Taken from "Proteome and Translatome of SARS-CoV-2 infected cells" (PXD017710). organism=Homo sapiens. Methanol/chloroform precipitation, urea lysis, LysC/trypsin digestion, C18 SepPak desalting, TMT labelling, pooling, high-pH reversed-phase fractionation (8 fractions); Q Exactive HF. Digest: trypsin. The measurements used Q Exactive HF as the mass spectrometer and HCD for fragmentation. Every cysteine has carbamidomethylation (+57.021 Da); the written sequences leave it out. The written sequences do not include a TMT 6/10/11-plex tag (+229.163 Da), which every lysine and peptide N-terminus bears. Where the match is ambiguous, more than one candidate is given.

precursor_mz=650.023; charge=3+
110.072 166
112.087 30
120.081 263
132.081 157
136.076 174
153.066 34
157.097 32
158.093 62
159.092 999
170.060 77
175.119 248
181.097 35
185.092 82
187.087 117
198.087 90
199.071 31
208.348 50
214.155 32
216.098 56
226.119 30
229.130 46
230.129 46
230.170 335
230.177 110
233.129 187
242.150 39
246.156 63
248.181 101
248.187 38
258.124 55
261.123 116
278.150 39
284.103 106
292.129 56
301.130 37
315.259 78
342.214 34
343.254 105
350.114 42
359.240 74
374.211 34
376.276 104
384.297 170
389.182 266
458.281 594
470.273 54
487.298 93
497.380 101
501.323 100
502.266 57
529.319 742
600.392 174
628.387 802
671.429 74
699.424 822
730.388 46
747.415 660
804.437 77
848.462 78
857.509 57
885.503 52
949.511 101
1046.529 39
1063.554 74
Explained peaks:
- 175.119: y1 +R
- 246.156: y2 +A
- 359.240: y3 +L
- 487.298: y4 +Q
- 747.415: y6 +PY
- 374.211: y6^2
- 848.462: y7 +T
- 949.511: y8 +T
- 1063.554: y9 +N
- 343.254: b1 +I
- 458.281: b2 +D
- 529.319: b3 +A
- 628.387: b4 +V
- 699.424: b5 +A
- 885.503: b6 +W
- 158.093: y1-17
- 229.130: y2-17
- 342.214: y3-17
- 470.273: y4-17
- 730.388: y6-17
- 1046.529: y9-17
- 315.259: a1
- 501.323: a3
- 600.392: a4
- 671.429: a5
- 857.509: a6
- 198.087: int. NT-18
- 214.155: int. QL-28
- 216.098: int. NT
- 230.129: int. AW-28
- 233.129: int. PY-28
- 242.150: int. QL
- 258.124: int. AW
- 261.123: int. PY
- 292.129: int. YQ
- 301.130: int. WN
- 389.182: int. PYQ
- 502.266: int. PYQL
- 112.087: R-17 immonium
- 136.076: Y immonium
- 159.092: W immonium
- 230.170: intact tag
ID: IDAVAWNTTPYQLAR
Confidence: near certain, 99%
Mods: only the fixed ones
Calculated monoisotopic mass: 1947.0417 Da
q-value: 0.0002
Protein's organism: Homo sapiens